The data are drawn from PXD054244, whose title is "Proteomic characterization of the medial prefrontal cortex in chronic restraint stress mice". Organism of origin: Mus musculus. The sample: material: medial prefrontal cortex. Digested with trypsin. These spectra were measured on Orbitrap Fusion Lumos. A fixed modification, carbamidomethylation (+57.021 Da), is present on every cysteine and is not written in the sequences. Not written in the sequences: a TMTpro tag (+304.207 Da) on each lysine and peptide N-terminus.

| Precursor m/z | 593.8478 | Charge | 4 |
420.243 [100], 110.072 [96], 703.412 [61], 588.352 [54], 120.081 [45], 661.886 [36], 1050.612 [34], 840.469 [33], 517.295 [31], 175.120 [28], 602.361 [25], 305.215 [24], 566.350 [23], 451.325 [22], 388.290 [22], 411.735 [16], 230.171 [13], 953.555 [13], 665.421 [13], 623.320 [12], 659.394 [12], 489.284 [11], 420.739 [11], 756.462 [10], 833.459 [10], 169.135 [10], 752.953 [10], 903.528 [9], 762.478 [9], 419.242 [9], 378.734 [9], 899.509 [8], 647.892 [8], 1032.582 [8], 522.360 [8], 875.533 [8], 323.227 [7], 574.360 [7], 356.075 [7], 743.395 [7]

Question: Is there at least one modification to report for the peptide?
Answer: No, none to report.

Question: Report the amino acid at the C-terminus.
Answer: Arginine (R).

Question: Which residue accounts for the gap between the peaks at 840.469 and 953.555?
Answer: Gap: 113.086 | Match: leucine or isoleucine (L/I) | Residue mass: 113.084

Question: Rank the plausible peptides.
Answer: DPPEKFPLHTINTVR [0.99]

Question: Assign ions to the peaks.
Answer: H immonium (110.072); F immonium (120.081); y1 (175.120); whole tag (305.215); y7-18^2 (411.735); b1 (420.243); y7^2 (420.739); y4 (489.284); b2 (517.295); b5^2 (588.352); y5 (602.361); b6^2 (661.886); y6 (703.412); b4 (743.395); int PPEK (756.462); y7 (840.469); int PPEKF (903.528); y8 (953.555); y9 (1050.612)

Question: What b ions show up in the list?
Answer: b1, b2, b4, b5 and b6.

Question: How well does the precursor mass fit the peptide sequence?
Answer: The theoretical value, m/z 593.8450, yields a relative error of +4.7 ppm.

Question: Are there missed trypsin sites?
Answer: 1, on the C-terminal side of K5.